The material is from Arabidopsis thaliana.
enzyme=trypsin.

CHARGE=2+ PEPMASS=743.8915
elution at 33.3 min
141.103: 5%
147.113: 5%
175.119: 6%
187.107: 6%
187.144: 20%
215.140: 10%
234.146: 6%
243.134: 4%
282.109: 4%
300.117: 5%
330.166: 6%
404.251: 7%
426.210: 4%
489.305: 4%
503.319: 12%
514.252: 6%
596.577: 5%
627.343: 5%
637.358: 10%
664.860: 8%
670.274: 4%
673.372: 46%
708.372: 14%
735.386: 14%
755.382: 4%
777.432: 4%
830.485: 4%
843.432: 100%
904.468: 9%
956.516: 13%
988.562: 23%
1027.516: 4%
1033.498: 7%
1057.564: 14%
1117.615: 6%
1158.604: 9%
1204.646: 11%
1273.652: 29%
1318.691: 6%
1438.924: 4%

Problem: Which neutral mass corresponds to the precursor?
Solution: M = (m/z − 1.00728) × 2 = 1485.768 Da.

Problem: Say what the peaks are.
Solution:
m/z 147.113: y1
m/z 234.146: y2
m/z 404.251: y4
m/z 503.319: y5
m/z 988.562: y10
m/z 1117.615: y11
m/z 1204.646: y12
m/z 1318.691: y13
m/z 708.372: y14++
m/z 141.103: a2
m/z 735.386: p-NH3++

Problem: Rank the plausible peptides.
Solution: APNSEGTLVDVGLSK [0.99]